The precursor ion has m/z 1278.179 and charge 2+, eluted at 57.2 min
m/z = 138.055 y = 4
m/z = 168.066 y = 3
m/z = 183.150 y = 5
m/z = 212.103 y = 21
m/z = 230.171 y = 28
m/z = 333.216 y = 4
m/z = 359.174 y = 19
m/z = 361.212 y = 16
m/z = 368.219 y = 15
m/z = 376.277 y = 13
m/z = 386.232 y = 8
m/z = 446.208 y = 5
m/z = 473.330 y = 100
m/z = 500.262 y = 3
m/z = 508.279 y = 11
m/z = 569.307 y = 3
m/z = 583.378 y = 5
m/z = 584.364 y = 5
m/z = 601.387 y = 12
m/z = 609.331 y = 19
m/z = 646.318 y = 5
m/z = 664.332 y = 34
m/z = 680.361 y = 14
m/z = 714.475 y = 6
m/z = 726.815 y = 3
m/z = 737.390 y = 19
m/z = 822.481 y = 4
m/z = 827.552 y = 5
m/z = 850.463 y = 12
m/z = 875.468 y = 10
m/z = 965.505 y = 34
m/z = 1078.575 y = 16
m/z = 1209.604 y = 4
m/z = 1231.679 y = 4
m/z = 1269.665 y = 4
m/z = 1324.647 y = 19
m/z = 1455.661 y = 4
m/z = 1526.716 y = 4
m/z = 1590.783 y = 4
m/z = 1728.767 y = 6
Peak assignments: [(376.277, "y1+"), (473.330, "y2+"), (601.387, "y3+"), (714.475, "y4+"), (827.552, "y5+"), (1231.679, "y9+"), (361.212, "b1+"), (508.279, "b2+"), (609.331, "b3+"), (680.361, "b4+"), (737.390, "b5+"), (850.463, "b6+"), (965.505, "b7+"), (1078.575, "b8+"), (1209.604, "b9+"), (1324.647, "b10+"), (1455.661, "b11+"), (1526.716, "b12+"), (1728.767, "b14+"), (583.378, "y3-H2O+"), (584.364, "y3-NH3+"), (333.216, "a1+"), (1269.665, "parent-NH3++"), (230.171, "tag ion")]
Ranked matches:
* (tmt)-MFTAGIDLMDMASDILQPK(tmt) (99%)
Elemental formula: C107[13C]8H189N23[15N]2O33S3
Matched intensity: 71%
Cleavages seen: 17 of 18
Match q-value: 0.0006
Measured neutral mass: 2554.343 Da

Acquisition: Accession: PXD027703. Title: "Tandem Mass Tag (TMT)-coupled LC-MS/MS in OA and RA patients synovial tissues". The sample was sourced from Homo sapiens. Digested with trypsin. Precursors were fragmented using HCD; instrument: Q Exactive.